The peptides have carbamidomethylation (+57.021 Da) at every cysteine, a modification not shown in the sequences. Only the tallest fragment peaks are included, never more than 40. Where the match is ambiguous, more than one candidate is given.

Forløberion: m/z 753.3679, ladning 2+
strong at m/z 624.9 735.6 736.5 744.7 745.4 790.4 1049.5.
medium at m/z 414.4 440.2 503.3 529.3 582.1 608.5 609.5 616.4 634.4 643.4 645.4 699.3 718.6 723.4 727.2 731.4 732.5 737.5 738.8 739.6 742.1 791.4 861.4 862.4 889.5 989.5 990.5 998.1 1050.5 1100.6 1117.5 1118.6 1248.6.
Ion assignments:
503.3 y4+
634.4 y5+ +M
861.4 y7+ +LN
989.5 y8+ +Q
1117.5 y9+ +Q
1248.6 y10+ +M
624.9 y10++
645.4 b5+
1100.6 y9-NH3+
744.7 prec-H2O++
862.4 y7+ 13C
990.5 y8+ 13C
1118.6 y9+ 13C
Best match: WAMQQLNMENLK (99%)
Modified residues: none; Chemical formula: C65H104N18O19S2; Monoisotopic mass: 1504.7167 Da; Bonds covered: 6 of 11; Stretches of unproven order: W1-A2, L6-N7, E9-K12

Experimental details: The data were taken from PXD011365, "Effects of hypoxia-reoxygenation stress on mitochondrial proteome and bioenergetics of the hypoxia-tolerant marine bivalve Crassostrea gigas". In terms of species, the sample is from Magallana gigas. The sample: material: gill mitochondria; extract: phosphoprotein-enriched mitochondrial proteins. Enzyme used for proteolysis: trypsin. Precursors were fragmented using CID. MS2 resolution: low (0.5 m/z tolerance).